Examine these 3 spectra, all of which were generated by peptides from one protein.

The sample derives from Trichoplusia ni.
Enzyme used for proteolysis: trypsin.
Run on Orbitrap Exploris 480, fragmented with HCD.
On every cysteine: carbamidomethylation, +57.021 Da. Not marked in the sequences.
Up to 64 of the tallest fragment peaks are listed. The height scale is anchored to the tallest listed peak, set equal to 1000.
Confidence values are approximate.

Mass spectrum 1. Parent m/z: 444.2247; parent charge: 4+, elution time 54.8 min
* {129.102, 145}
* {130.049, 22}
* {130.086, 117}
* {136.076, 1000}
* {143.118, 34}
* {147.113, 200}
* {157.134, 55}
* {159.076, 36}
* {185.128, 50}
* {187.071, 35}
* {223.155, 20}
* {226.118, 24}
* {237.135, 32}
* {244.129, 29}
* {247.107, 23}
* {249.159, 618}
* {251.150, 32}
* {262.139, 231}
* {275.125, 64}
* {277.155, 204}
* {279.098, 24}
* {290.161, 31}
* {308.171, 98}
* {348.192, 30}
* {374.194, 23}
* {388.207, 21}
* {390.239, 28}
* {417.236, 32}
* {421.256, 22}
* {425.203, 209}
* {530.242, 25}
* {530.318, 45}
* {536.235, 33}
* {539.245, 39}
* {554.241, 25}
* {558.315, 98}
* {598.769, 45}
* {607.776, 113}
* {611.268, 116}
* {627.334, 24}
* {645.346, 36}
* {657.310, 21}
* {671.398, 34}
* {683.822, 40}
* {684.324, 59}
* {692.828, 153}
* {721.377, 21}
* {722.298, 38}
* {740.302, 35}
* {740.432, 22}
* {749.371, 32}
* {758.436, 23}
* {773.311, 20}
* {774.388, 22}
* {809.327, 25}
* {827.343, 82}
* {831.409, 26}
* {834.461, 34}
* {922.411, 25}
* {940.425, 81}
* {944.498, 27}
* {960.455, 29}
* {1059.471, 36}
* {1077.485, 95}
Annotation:
136.076 immonium Y
249.159 a2+
262.139 y2+
425.203 y3+
277.155 b2+
147.113 y1+
692.828 y12++
129.102 y1-H2O+
130.086 y1-NH3+
611.268 y5+
607.776 y10++
308.171 internal AVH
1077.485 y9+
827.343 y7+
940.425 y8+
275.125 internal HH
684.324 y12-H2O++ isotope
157.134 internal IA-CO
185.128 internal IA
598.769 y10-H2O++
683.822 y12-H2O++
539.245 y9++
722.298 y6-H2O+
159.076 internal EG-CO
1059.471 y9-H2O+
187.071 internal EG
740.302 y6+
834.461 b7+
536.235 y4-H2O+
251.150 internal HL
749.371 y13++
237.135 internal VH
348.192 internal YIA
244.129 y2-H2O+
390.239 b3+
922.411 y8-H2O+
809.327 y7-H2O+
554.241 y4+
530.242 y9-H2O++
279.098 internal YD
374.194 internal VHH
421.256 internal IAVH
657.310 y11++
388.207 internal HHL
223.155 internal HL-CO
Top candidate: LYIAVHHLSEGEYDK (confidence 99%)

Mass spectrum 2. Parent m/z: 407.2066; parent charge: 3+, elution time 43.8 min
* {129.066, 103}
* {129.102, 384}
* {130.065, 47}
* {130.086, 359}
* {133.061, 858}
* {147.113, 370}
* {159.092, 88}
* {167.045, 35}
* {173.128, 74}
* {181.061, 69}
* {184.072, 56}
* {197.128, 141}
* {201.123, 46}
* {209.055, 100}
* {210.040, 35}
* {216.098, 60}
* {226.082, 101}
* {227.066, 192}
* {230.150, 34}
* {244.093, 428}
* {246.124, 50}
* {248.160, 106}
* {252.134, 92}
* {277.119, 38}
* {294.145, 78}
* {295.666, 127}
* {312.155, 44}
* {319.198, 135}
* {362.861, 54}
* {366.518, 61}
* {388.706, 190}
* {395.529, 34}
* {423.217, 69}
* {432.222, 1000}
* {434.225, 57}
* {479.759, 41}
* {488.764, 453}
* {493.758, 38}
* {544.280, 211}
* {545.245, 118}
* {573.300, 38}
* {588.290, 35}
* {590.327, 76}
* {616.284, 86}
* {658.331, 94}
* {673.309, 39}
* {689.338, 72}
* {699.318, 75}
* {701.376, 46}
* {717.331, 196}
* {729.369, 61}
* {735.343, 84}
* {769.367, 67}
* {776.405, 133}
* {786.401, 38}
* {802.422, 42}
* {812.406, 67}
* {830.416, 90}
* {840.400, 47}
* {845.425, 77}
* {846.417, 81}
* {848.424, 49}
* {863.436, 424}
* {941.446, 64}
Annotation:
432.222 y7++
488.764 y8++
244.093 b2+
863.436 y7+
129.102 y1-H2O+
147.113 y1+
130.086 y1-NH3+
544.280 y9-NH3++
227.066 b2-NH3+
388.706 y6++
319.198 y3+
776.405 y6+
295.666 y5++
545.245 internal SWRD
248.160 y2+
226.082 b2-H2O+
159.092 immonium W
846.417 y7-NH3+
845.425 y7-H2O+
590.327 y5+
173.128 internal IS-CO
423.217 y7-H2O++
769.367 b6-NH3+
216.098 a2+
434.225 y4+
201.123 internal IS
479.759 y8-H2O++
573.300 y5-NH3+
230.150 y2-H2O+
Top candidate: DQISWRDATK (confidence 99%)

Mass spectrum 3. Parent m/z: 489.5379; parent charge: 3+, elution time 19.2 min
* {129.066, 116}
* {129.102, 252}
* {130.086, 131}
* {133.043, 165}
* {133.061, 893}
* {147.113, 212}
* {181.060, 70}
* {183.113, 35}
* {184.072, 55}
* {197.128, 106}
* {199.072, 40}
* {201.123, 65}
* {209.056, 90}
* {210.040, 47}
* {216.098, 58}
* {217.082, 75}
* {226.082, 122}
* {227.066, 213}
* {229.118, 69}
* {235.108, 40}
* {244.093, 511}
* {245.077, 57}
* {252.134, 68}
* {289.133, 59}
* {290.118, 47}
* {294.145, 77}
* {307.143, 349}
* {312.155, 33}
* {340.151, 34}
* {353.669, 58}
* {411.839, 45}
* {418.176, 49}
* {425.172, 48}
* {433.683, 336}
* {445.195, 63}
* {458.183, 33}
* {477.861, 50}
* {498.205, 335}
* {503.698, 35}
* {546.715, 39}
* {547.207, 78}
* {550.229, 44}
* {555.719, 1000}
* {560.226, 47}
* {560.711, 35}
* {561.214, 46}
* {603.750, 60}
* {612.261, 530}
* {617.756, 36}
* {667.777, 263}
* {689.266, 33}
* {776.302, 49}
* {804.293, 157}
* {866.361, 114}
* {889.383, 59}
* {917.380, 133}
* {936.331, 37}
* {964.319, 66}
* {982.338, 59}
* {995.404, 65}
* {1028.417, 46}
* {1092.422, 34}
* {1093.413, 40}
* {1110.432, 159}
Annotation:
555.719 y8++
612.261 y9++
244.093 b2+
307.143 y2+
433.683 y6++
498.205 y7++
667.777 y10-NH3++
129.102 y1-H2O+
227.066 b2-NH3+
147.113 y1+
133.043 immonium C(cam)
1110.432 y8+
917.380 b7+
130.086 y1-NH3+
226.082 b2-H2O+
866.361 y6+
547.207 y8-NH3++
217.082 internal DE-CO
229.118 internal ID
201.123 internal ID-CO
995.404 y7+
603.750 y9-NH3++
889.383 a7+
289.133 y2-H2O+
216.098 a2+
353.669 y5++
245.077 internal DE
418.176 y3-H2O+
425.172 y6-NH3++
290.118 y2-NH3+
560.226 internal ECRN
550.229 y4+
1093.413 y8-NH3+
546.715 y8-H2O++
1092.422 y8-H2O+
340.151 b3-NH3+
Top candidate: DQIDECRNECK (confidence 99%)

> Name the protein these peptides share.
E3 SUMO-protein ligase RanBP2-like (LOC113492734, A0A7E5VD10).